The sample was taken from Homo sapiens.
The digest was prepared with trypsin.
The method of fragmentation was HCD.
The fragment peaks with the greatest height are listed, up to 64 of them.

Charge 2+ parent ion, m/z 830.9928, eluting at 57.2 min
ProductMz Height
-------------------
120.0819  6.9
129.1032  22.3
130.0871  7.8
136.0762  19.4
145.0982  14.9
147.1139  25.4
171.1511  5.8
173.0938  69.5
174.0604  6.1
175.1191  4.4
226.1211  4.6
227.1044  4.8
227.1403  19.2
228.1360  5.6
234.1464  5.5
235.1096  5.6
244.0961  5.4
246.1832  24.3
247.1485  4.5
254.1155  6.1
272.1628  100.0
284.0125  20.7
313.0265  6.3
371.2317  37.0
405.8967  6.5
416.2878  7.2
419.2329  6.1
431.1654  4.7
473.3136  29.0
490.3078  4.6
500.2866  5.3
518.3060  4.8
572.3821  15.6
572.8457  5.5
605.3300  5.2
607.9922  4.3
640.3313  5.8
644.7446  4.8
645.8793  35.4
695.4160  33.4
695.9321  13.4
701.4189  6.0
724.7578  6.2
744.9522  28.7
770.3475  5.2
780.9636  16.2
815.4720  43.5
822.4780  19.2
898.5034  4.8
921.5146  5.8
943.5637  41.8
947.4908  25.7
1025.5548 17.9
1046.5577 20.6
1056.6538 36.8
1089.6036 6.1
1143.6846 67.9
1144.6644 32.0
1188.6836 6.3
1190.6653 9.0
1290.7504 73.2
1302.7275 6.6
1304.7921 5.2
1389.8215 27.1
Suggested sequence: TAVVFSLKNEVGGLVK
Confidence in the match: confident
Modifications: none
Molecular formula: C76H129N19O22
Calculated monoisotopic mass: 1659.9560 Da
Error: +9.1 ppm
Share of listed intensity explained: 73%
Source protein: Tryptophan 5-hydroxylase 2 (TPH2, Q8IWU9)
Protein positions: 64-79
Observed mass: 1659.971 Da
Stretches of unproven order: T1-A2
Assignments:
  147.1139 y1
  246.1832 y2
  416.2878 y4
  473.3136 y5
  572.3821 y6
  701.4189 y7
  815.4720 y8
  943.5637 y9
  1056.6538 y10
  1143.6846 y11
  1290.7504 y12
  645.8793 y12(2+)
  1389.8215 y13
  695.4160 y13(2+)
  744.9522 y14(2+)
  173.0938 b2
  272.1628 b3
  371.2317 b4
  518.3060 b5
  605.3300 b6
  1089.6036 b10
  1188.6836 b11
  1302.7275 b13
  129.1032 y1-18
  130.0871 y1-17
  500.2866 b5-18
  145.0982 a2
  490.3078 a5
  822.4780 precursor-17(2+)
  228.1360 int(GGL)
  235.1096 int(FS)
  244.0961 int(NE)
  247.1485 int(VF)
  120.0819 Imm-F